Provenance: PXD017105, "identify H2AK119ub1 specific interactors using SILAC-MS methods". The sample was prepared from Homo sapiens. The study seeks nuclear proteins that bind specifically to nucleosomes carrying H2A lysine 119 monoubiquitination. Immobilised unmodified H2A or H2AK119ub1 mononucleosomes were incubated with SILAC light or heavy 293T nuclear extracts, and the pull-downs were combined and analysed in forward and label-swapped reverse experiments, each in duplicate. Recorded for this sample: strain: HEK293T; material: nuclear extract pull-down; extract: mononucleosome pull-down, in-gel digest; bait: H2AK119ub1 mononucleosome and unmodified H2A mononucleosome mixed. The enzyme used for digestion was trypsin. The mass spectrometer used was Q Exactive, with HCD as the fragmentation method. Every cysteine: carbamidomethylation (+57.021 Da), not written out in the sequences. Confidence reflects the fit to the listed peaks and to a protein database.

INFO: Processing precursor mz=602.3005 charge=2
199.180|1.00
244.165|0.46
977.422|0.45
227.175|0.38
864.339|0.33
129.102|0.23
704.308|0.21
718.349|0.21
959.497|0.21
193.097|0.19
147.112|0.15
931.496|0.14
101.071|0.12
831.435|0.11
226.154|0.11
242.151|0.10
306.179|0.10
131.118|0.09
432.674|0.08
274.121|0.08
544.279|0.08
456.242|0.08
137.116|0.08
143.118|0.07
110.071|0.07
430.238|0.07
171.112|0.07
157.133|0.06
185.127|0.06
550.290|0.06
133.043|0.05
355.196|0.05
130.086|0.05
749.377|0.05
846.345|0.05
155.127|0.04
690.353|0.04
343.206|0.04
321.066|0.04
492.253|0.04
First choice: LILCCNSTSK(+8)
Confidence in the match: very strong, 99%
Modified residues: a heavy SILAC label on K10
Formula: C42[13C]6H86N12[15N]2O17S2
Calculated monoisotopic mass: 1202.5879 Da
Precursor mass error: -1.2 ppm
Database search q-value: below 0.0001
Taxon: Homo sapiens
Peaks accounted for: 155.127 y1 | 343.206 y3 | 430.238 y4 | 544.279 y5 | 704.308 y6 | 864.339 y7 | 432.674 y7²⁺ | 977.422 y8 | 227.175 b2 | 137.116 y1-H2O | 199.180 a2 | 274.121 internal LC | 321.066 internal CC | 133.043 C(cam) immonium